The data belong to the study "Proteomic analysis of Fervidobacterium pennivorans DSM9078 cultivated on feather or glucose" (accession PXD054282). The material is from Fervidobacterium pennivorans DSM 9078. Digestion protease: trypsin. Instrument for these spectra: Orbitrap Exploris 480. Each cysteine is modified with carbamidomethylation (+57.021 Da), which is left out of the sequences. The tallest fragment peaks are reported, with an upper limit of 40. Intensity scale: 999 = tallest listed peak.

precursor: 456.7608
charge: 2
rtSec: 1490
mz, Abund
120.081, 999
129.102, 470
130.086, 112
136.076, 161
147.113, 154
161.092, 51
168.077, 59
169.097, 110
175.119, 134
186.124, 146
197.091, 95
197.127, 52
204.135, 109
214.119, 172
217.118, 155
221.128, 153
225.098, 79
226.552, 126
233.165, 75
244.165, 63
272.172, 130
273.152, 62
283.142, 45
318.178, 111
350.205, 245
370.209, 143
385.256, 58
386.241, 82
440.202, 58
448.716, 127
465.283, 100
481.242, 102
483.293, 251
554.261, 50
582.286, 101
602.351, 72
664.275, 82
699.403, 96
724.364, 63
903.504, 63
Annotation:
y2: 217.118
y6: 602.351
y7: 699.403
y7(2+): 350.205
b2: 214.119
b2-NH3: 197.091
a2: 186.124
Candidate sequences:
  VNPSGKLPT (uncertain, 50%)
Precursor neutral mass: 911.507 Da